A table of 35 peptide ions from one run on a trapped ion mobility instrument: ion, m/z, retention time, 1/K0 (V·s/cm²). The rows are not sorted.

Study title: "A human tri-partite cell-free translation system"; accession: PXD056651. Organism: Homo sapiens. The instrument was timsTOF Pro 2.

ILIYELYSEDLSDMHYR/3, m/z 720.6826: 94.2 min, 1/K0 0.967
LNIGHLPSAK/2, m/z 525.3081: 41.1 min, 1/K0 0.896
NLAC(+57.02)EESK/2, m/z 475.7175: 10.6 min, 1/K0 0.803
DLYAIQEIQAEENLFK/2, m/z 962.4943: 104.1 min, 1/K0 1.159
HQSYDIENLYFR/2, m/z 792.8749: 66.6 min, 1/K0 1.047
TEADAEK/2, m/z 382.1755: 2.5 min, 1/K0 0.727
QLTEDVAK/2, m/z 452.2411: 20.2 min, 1/K0 0.805
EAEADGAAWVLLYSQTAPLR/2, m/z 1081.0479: 104.2 min, 1/K0 1.326
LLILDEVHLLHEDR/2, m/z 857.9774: 84.3 min, 1/K0 1.145
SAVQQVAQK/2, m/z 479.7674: 13.2 min, 1/K0 0.800
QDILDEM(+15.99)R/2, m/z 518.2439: 32.0 min, 1/K0 0.844
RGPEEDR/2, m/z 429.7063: 4.2 min, 1/K0 0.746
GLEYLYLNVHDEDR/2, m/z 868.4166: 69.2 min, 1/K0 1.131
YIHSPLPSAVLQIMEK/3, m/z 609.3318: 93.0 min, 1/K0 0.832
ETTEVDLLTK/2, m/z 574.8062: 53.0 min, 1/K0 0.893
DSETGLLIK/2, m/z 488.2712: 52.8 min, 1/K0 0.808
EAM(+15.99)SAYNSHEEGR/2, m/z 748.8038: 9.5 min, 1/K0 0.971
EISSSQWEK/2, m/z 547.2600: 27.5 min, 1/K0 0.839
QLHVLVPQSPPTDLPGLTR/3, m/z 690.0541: 82.1 min, 1/K0 0.892
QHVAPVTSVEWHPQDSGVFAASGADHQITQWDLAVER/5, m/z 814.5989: 84.5 min, 1/K0 1.054
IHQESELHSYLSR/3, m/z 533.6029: 32.2 min, 1/K0 0.852
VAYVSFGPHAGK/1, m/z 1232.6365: 41.3 min, 1/K0 1.540
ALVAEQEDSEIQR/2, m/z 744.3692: 37.6 min, 1/K0 0.980
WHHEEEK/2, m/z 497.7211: 6.0 min, 1/K0 0.819
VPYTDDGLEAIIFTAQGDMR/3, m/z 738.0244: 104.4 min, 1/K0 0.985
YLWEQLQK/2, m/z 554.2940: 64.7 min, 1/K0 0.863
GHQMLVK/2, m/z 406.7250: 12.4 min, 1/K0 0.769
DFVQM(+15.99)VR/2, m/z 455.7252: 37.1 min, 1/K0 0.783
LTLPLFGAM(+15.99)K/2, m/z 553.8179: 87.6 min, 1/K0 0.865
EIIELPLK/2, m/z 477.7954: 77.6 min, 1/K0 0.811
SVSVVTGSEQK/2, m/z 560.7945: 20.4 min, 1/K0 0.863
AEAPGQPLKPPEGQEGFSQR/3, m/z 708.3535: 44.2 min, 1/K0 0.873
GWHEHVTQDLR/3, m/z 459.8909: 25.6 min, 1/K0 0.757
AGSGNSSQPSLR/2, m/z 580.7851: 14.2 min, 1/K0 0.846
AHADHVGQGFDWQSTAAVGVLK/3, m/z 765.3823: 69.1 min, 1/K0 0.938